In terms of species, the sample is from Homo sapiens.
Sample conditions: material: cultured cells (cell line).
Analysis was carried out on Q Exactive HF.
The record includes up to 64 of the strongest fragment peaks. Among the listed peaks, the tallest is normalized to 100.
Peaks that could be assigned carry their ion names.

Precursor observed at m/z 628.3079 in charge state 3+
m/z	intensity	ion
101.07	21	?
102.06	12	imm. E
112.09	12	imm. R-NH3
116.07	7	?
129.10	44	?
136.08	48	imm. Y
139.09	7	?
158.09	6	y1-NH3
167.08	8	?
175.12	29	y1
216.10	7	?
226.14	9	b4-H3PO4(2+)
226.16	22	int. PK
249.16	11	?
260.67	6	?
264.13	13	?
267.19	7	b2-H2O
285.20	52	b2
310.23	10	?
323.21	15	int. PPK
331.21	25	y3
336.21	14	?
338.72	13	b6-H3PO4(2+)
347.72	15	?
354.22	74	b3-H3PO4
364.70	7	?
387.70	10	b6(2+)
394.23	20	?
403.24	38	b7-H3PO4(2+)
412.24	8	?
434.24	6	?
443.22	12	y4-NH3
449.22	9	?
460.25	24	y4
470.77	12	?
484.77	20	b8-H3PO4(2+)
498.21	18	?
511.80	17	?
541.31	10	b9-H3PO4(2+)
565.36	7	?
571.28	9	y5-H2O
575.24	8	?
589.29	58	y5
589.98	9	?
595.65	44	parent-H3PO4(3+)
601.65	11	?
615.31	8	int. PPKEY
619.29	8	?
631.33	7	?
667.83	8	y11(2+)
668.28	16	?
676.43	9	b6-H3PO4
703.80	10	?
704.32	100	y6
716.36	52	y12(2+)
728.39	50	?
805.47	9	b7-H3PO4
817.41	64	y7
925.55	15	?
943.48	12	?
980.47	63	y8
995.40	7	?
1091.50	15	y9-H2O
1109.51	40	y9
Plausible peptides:
* RKS(+79.97)PPKEYIDEEGVR, 99%
Modified residues: phosphorylation on S3; Monoisotopic mass: 1881.8986 Da; Precursor error: +1.7 ppm; Explained intensity: 69%; Protein's organism: Homo sapiens; Order not fixed by the main ion series: R1-K2, P5-K6, G13-V14